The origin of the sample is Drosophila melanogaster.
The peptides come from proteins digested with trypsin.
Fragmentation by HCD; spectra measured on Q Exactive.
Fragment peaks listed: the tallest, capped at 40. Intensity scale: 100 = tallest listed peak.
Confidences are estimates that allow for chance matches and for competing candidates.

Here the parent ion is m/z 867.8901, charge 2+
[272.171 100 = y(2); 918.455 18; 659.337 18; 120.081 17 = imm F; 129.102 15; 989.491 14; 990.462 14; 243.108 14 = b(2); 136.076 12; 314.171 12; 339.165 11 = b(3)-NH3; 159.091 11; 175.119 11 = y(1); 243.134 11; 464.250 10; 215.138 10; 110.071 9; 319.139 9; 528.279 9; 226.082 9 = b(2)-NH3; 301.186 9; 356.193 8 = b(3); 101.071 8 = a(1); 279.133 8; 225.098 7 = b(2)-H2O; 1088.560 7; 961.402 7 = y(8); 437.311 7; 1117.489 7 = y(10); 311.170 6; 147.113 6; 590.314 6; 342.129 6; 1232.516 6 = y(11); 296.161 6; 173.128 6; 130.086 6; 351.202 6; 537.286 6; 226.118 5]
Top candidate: QNLFDGVDMVNDDPR
Chance of being right: 0.99
Also possible: none in contention
Modified residues: none; Explained intensity: 44%; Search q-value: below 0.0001; Stretches of unproven order: Q1-N2, G6-V7, D8-D13